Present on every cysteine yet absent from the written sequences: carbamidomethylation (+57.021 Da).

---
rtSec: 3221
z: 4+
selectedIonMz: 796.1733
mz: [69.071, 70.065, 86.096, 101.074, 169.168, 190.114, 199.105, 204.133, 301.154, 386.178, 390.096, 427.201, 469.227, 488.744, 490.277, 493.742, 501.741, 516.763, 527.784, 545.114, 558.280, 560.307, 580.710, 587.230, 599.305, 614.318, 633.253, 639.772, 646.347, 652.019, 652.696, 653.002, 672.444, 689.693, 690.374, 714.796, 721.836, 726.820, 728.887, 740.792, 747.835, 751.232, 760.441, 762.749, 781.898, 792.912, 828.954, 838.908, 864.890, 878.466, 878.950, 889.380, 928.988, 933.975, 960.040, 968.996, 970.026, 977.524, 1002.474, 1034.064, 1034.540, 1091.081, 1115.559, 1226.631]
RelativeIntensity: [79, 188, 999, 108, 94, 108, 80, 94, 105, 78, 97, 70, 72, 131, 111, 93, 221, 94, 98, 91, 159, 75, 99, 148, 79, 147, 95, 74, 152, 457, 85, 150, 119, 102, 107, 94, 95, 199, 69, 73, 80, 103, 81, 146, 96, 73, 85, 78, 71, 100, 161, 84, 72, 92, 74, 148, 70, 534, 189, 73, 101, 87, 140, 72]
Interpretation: SAEEKTEGGILLPTTAQTKPQGGEVVAVGEGK [very likely]
PTMs: none; Monoisotopic mass: 3180.6514 Da; Matched intensity: 44%; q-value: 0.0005; Protein: 20 kDa chaperonin, chloroplastic (L484_004086, W9R4V1); Position in protein: 77-108; Precursor neutral mass: 3180.664 Da; Residues whose order the peaks leave open: S1-G9, T15-K19, P20-Q21, G22-V26, A27-E30, G31-K32
Identified fragments:
70.065  imm(P)
86.096  imm(L/I)
204.133  y2
501.741  b10^2+
558.280  b11^2+
560.307  y6
652.019  y20^3+
878.466  y18^2+
889.380  b9
928.988  y19^2+
968.996  y20-17^2+
977.524  y20^2+
1002.474  b10
1034.064  y21^2+
1091.081  b21^2+
1115.559  b11
1226.631  y13

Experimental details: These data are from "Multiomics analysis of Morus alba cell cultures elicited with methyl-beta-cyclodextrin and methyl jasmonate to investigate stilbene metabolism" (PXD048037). The sample analysed here came from Morus alba. Protease used: trypsin. Mass spectrometer 6550 iFunnel Q-TOF LC/MS, fragmentation CID.